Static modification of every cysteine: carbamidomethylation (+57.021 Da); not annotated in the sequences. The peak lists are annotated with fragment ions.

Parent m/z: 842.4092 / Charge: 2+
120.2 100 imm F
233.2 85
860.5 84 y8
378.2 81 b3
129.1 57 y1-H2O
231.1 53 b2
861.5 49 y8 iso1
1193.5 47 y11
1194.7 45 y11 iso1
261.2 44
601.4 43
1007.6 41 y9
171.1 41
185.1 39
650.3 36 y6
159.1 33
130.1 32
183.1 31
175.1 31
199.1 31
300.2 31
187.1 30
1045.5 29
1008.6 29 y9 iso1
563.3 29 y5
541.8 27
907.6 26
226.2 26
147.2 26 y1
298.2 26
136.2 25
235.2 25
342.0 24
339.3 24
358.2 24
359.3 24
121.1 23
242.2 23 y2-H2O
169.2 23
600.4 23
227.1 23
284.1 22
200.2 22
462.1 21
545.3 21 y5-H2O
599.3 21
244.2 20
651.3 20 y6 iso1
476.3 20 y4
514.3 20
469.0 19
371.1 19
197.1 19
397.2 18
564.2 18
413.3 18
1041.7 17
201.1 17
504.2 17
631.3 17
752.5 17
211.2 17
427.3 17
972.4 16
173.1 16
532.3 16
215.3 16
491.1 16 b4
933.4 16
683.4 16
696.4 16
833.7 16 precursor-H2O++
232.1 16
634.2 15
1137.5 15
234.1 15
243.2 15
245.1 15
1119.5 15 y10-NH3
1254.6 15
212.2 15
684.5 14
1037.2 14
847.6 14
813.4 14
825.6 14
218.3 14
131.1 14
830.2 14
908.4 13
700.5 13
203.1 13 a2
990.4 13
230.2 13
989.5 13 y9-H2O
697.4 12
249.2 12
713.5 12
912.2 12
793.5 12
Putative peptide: DDFLGEFPLSSESIK
How sure: 99%
Precursor mass error: -0.1 ppm | Matched intensity: 33% | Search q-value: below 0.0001 | Taxon: Mycolicibacterium smegmatis | Order not fixed by the main ion series: G5-E6, P8-L9, E12-I14

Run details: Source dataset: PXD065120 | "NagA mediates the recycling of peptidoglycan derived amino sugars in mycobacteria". Biological source: Mycolicibacterium smegmatis. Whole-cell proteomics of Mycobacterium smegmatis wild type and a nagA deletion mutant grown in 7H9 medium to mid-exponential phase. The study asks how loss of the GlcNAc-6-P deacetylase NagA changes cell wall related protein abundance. Cells grown in 7H9 to OD600 0.8, lysed by lysozyme, bead-beating and sonication; proteins run briefly on SDS-PAGE, in-gel trypsin digestion; nanoLC on Orbitrap Fusion, HCD, label-free. Sample conditions: material: whole cells; medium: Middlebrook 7H9; time: mid-exponential phase (OD600 0.8); genotype: wild type. Protein digestion was performed with trypsin. Spectra from Orbitrap Fusion. Fragments were measured at unit resolution, so match them within 0.5 m/z.